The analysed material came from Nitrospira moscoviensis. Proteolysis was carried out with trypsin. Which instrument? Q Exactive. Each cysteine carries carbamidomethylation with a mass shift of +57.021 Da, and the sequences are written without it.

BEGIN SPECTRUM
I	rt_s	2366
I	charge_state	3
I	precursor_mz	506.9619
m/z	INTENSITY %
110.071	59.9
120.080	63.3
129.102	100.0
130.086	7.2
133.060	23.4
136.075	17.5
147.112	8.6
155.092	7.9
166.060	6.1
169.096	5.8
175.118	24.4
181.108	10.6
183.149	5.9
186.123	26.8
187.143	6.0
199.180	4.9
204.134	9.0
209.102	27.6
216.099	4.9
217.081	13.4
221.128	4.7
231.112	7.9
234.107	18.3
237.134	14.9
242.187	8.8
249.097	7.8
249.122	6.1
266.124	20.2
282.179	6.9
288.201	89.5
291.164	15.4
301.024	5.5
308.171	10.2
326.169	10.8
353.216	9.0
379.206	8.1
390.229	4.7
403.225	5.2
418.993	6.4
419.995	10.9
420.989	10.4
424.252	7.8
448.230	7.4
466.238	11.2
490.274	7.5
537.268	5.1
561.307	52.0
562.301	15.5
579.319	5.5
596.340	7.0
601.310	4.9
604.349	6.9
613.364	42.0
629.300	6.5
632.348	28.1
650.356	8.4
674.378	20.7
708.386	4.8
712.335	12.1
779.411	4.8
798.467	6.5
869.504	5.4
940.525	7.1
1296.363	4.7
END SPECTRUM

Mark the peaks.
m/z 175.12: y1 +R
m/z 288.20: y2 +I
m/z 403.23: y3 +D
m/z 613.36: y5 +PL
m/z 266.12: b2 +HQ
m/z 379.21: b3 +I
m/z 466.24: b4 +S
m/z 579.32: b5 +I
m/z 650.36: b6 +A
m/z 596.34: y5-NH3
m/z 249.10: b2-NH3
m/z 448.23: b4-H2O
m/z 561.31: b5-H2O
m/z 562.30: b5-NH3
m/z 632.35: b6-H2O
m/z 326.17: internal PLD
m/z 110.07: H immonium

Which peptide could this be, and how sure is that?
1) HQISIAAGKPLDIR (confident)
Looks chimeric with: VHATGYTIIGNVSGK (3+, m/z 506.27): y1 147.11, y2 204.13, b2 237.13, y3 291.16, b3 308.17, y4 390.23, b6 629.30, y7 674.38